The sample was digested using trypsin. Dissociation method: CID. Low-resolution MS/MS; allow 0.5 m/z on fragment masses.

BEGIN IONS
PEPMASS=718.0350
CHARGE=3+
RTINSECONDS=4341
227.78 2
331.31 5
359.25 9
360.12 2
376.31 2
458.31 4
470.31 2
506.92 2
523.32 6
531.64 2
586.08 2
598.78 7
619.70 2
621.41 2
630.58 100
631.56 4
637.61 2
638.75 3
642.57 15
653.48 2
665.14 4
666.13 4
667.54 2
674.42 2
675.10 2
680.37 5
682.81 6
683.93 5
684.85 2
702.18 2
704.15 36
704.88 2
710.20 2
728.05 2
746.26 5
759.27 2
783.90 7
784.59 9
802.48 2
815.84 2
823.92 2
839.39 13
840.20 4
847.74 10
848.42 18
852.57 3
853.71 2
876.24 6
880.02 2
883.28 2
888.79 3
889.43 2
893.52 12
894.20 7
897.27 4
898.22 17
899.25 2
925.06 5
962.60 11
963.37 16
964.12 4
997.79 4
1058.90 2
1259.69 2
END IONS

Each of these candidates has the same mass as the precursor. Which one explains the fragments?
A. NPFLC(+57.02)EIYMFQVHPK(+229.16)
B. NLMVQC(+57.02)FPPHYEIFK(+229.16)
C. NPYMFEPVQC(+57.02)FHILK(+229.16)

Choose B, NLMVQC(+57.02)FPPHYEIFK(+229.16).

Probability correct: 0.99
Peaks accounted for: 331.31 a3 | 359.25 b3 | 360.12 b3 M+1 | 376.31 y1 | 458.31 b4 | 523.32 y2 | 630.58 y8++ | 642.57 y13+++ | 704.15 y9++ | 746.26 b6 | 783.90 y10++ | 839.39 y11-NH3++ or y11-H2O++ | 848.42 y11++ | 893.52 b7 | 963.37 y13++ | 1259.69 y8